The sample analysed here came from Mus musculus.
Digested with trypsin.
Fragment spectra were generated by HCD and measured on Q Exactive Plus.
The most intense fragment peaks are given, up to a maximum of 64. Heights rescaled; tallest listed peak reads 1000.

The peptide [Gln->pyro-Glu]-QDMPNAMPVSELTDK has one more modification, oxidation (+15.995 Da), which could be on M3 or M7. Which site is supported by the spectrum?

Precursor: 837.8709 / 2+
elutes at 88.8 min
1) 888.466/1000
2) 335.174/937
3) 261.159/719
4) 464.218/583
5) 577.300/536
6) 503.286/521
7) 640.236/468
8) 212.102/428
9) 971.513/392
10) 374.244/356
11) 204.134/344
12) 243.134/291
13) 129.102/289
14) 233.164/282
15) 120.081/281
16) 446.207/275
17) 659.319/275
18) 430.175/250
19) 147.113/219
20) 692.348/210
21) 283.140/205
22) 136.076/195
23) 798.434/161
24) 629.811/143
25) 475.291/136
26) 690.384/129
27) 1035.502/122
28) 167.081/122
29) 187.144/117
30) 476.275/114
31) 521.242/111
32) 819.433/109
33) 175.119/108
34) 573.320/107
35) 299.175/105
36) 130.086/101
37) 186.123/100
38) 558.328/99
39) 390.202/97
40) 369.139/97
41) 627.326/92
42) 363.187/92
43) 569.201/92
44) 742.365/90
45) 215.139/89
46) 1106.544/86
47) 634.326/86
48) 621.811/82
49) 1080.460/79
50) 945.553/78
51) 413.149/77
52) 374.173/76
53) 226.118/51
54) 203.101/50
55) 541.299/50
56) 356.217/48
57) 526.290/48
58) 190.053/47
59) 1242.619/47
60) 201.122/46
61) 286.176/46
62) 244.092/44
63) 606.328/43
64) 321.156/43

b6 at 640.236, y12^2 at 659.319 and y9 at 1035.502 can be matched with the modification on M7, but not with it on M3. The residue carrying it is M7: [Gln->pyro-Glu]-QDMPNAM[Oxidation]PVSELTDK.

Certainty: confident
Peak assignments:
y1-H2O: 129.102
y1-NH3: 130.086
y1: 147.113
internal-PNA: 283.140
y3: 363.187
internal-PNAM[Oxidation]: 430.175
y4: 476.275
internal-PVSEL: 526.290
b5: 569.201
y12-CH4SO^2: 627.326
b6: 640.236
y12^2: 659.319
y6: 692.348
y8: 888.466
y9: 1035.502
y10: 1106.544